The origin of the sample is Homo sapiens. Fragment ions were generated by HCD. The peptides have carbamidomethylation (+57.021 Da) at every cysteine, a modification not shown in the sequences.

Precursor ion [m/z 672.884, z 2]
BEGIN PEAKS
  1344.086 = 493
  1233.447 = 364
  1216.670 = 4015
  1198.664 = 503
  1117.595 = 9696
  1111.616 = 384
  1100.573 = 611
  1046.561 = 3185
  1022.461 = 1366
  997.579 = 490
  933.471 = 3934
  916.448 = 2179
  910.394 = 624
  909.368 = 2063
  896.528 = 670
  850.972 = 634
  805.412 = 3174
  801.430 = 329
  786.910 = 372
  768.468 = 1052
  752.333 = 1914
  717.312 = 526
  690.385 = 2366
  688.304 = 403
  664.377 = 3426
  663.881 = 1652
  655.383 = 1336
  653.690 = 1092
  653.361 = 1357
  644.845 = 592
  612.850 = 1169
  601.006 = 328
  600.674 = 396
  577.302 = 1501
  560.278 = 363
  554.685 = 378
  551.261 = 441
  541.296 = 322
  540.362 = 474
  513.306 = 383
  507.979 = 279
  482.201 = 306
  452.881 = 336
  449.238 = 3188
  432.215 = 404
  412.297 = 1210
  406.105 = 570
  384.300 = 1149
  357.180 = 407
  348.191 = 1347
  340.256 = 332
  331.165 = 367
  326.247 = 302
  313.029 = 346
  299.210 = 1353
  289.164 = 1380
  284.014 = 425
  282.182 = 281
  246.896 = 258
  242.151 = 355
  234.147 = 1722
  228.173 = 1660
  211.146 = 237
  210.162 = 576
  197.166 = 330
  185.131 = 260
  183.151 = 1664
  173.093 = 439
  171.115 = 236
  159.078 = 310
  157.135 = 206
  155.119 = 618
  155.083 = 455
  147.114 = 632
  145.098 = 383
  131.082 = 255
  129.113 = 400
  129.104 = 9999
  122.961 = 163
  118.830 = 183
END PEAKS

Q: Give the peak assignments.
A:
m/z 129.104: y1-18
m/z 147.114: y1
m/z 157.135: int. AL-28
m/z 171.115: int. VA
m/z 185.131: int. AL
m/z 210.162: b2-18
m/z 211.146: b2-17
m/z 228.173: b2
m/z 234.147: y2
m/z 242.151: int. LQ
m/z 282.182: b3-17
m/z 299.210: b3
m/z 331.165: y3-17
m/z 348.191: y3
m/z 357.180: int. LQD
m/z 384.300: a4
m/z 412.297: b4
m/z 432.215: y4-17
m/z 449.238: y4
m/z 560.278: y5-17
m/z 577.302: y5
m/z 655.383: b6
m/z 663.881: precursor-18^2
m/z 664.377: precursor-17^2
m/z 690.385: y6
m/z 768.468: b7
m/z 805.412: y7
m/z 896.528: b8
m/z 916.448: y8-17
m/z 933.471: y8
m/z 997.579: b9
m/z 1046.561: y9
m/z 1100.573: y10-17
m/z 1111.616: b10
m/z 1117.595: y10
m/z 1198.664: b11
m/z 1216.670: y11

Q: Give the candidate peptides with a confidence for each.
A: KVALQDLQTNSK [99%]